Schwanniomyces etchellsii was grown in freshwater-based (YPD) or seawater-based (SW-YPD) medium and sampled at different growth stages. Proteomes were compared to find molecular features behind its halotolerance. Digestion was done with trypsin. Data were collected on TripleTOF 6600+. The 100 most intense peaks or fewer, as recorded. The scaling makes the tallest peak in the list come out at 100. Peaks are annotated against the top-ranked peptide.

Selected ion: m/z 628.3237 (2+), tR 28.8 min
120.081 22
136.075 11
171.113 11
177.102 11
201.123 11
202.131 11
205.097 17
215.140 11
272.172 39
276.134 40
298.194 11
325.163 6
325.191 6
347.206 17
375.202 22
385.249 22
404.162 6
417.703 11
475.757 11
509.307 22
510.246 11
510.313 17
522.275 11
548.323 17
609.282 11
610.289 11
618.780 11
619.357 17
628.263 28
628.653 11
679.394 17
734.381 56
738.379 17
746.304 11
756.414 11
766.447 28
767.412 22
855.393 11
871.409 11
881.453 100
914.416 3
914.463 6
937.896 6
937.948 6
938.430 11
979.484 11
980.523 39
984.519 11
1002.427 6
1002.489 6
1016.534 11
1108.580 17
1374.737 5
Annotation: y2+ +PR at 272.17, y3+ +I at 385.25, y4+ +Y at 548.32, y5+ +A at 619.36, y6+ +D at 734.38, y7+ +F at 881.45, y8+ +V at 980.52, y10+ +GA at 1108.58, b2+ +FG at 205.10, b3+ +A at 276.13, b4+ +V at 375.20, b5+ +F at 522.28, b8+ +DAY at 871.41, a2+ at 177.10, a4+ at 347.21, internal-AV at 171.11, imm F at 120.08, imm Y at 136.08
Call: FGAVFDAYIPR (prob. 0.90)
Modified residues: none; Share of listed intensity explained: 54%; Observed mass: 1254.633 Da; Order taken from the database: P10-R11